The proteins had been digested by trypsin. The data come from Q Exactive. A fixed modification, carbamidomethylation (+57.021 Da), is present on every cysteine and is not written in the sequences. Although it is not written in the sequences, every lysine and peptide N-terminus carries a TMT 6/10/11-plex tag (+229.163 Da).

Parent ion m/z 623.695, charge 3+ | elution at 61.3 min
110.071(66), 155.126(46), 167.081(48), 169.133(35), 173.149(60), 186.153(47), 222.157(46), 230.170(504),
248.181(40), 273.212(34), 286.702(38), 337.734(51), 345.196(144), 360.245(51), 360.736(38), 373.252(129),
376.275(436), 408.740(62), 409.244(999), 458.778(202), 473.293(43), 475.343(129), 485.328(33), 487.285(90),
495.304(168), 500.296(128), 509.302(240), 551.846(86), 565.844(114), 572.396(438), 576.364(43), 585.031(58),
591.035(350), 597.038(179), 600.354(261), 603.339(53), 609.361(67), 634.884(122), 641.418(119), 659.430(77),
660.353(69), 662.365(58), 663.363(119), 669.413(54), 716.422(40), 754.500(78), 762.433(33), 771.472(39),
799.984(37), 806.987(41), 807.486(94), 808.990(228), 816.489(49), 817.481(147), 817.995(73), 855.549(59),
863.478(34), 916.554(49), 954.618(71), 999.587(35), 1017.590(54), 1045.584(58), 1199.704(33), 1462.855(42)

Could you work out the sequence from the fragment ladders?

From precursor m/z 623.695 and charge 3+, the neutral mass comes to 1868.063 Da.

y series, read from the C-terminus, beginning at water plus a proton (19.018):
y1 376.275: +357.257 = K(+229.16)
y2 475.343: +99.068 = V
y3 572.396: +97.053 = P
The last y ion falls 1296.67 short of MH+, which corresponds to a gap that this step does not resolve

b series | from N-terminus | start H+ (1.007):
b1 345.196: +344.189 = D with the terminal +229.16
b3 817.481: +472.285 = a mass that would fit D + K(+229.16)
b4 916.554: +99.073 = V
b5 1017.590: +101.036 = T

b 1017.590 plus y 572.396 differs from the neutral mass plus two protons by 280.09 = a gap that this step does not resolve

Together the steps give D[gap 472.285]VT[gap 280.09]PVK, with each open stretch written as its mass.

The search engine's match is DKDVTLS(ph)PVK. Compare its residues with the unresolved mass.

The gap of 472.285 is K(tmt)D, calculated 472.285.
The gap of 280.09 is LS(ph), calculated 280.082.
The peptide's calculated mass is 1868.063 Da.

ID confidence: almost certain
Annotation:
whole tag: 230.170
y3++: 286.702
b1: 345.196
y1: 376.275
b3++: 409.244
b4++: 458.778
internal KD: 473.293
y2: 475.343
b5-H2O++: 500.296
b5++: 509.302
b6++: 565.844
y3: 572.396
p-H3PO4+++: 591.035
b7-H3PO4++: 600.354
y4-H3PO4: 641.418
y5-H3PO4: 754.500
b3: 817.481
y6-H3PO4: 855.549
b4: 916.554
y7-H3PO4: 954.618
b5-H2O: 999.587
b5: 1017.590
b7-H3PO4: 1199.704